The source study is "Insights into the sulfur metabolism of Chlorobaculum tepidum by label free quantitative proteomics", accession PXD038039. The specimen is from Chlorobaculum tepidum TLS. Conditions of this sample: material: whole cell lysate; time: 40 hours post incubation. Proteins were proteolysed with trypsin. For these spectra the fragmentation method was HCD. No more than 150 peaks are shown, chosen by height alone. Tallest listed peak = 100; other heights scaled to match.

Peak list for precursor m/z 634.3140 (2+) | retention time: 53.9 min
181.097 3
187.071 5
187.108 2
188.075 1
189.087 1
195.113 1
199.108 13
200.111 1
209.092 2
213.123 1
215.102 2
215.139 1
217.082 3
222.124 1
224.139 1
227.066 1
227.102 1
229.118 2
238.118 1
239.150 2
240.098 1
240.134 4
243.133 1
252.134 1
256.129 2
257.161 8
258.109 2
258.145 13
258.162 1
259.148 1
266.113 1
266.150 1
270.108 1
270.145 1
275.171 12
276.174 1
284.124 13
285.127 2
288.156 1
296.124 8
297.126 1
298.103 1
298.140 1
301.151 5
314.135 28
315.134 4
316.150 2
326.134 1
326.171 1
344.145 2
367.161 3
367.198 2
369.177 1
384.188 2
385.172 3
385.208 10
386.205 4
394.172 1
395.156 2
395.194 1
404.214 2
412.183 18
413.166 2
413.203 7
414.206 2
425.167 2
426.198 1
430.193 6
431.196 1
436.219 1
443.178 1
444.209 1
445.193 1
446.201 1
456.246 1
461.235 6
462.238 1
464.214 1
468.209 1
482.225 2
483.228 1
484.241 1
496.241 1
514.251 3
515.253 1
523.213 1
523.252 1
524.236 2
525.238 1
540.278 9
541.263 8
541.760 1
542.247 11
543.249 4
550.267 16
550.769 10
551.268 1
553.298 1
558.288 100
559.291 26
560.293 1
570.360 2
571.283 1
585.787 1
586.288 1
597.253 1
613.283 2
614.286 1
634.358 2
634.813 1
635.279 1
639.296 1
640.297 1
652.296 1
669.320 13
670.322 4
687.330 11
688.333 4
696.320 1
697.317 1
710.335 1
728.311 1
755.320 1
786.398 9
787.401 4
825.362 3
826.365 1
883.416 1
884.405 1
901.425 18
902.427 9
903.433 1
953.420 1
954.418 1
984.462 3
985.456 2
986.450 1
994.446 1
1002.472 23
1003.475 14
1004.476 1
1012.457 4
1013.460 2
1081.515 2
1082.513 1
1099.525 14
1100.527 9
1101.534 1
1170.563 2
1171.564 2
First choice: PAPTDVEPGEQK
Confidence: secure
PTMs: none
Chemical formula: C54H86N14O21
Intensity explained: 84%
Cleavages seen: 10 of 11
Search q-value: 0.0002
Protein match: DUF541 domain-containing protein (CT1867, Q8KBC2)
Neutral mass: 1266.613 Da
Peptide ends: one end was not made by the enzyme
Order not shown by the fragments: Q11-K12
Peak labels: 181.097 -> internal PT-H2O; 187.071 -> internal GE; 187.108 -> internal DV-CO; 188.075 -> internal GE isotope; 189.087 -> internal TD-CO; 199.108 -> internal PT; 200.111 -> internal PT isotope; 209.092 -> internal EP-H2O; 215.102 -> internal DV; 217.082 -> internal TD; 227.102 -> internal EP; 229.118 -> internal VE; 240.098 -> internal EQ-H2O; 252.134 -> internal APT-H2O; 257.161 -> y2-H2O; 258.109 -> internal EQ; 258.145 -> y2-NH3; 258.162 -> y2-H2O isotope; 259.148 -> y2-NH3 isotope; 266.113 -> internal EPG-H2O; 266.150 -> b3; 270.145 -> internal APT; 275.171 -> y2; 276.174 -> y2 isotope; 284.124 -> internal EPG; 285.127 -> internal EPG isotope; 296.124 -> internal PTD-H2O; 297.126 -> internal PTD-H2O isotope; 298.140 -> internal TDV-H2O; 314.135 -> internal PTD; 316.150 -> internal TDV; 326.134 -> internal DVE-H2O; 326.171 -> internal VEP; 344.145 -> internal DVE; 367.198 -> b4; 385.172 -> internal APTD; 386.205 -> y3-H2O; 404.214 -> y3; 412.183 -> internal PGEQ; 413.166 -> internal EPGE; 413.203 -> internal PTDV; 414.206 -> internal PTDV isotope; 444.209 -> y4-NH3; 445.193 -> internal TDVE; 461.235 -> y4; 462.238 -> y4 isotope; 464.214 -> b5-H2O; 482.225 -> b5; 483.228 -> b5 isotope; 540.278 -> y5-H2O; 541.263 -> y5-NH3; 542.247 -> internal PTDVE; 543.249 -> internal PTDVE isotope; 550.267 -> y10++; 550.769 -> y10++ isotope; 551.268 -> y10++ 2nd isotope; 558.288 -> y5; 559.291 -> y5 isotope; 560.293 -> y5 2nd isotope; 585.787 -> y11++; 586.288 -> y11++ isotope; 639.296 -> internal PTDVEP; 640.297 -> internal PTDVEP isotope; 669.320 -> y6-H2O; 670.322 -> y6-H2O isotope; 687.330 -> y6; 688.333 -> y6 isotope; 710.335 -> b7; 786.398 -> y7; 787.401 -> y7 isotope; 883.416 -> y8-H2O; 884.405 -> y8-NH3; 901.425 -> y8; 902.427 -> y8 isotope; 903.433 -> y8 2nd isotope; 984.462 -> y9-H2O; 985.456 -> y9-H2O isotope; 1002.472 -> y9; 1003.475 -> y9 isotope; 1004.476 -> y9 2nd isotope; 1081.515 -> y10-H2O; 1082.513 -> y10-H2O isotope; 1099.525 -> y10; 1100.527 -> y10 isotope; 1101.534 -> y10 2nd isotope; 1170.563 -> y11; 1171.564 -> y11 isotope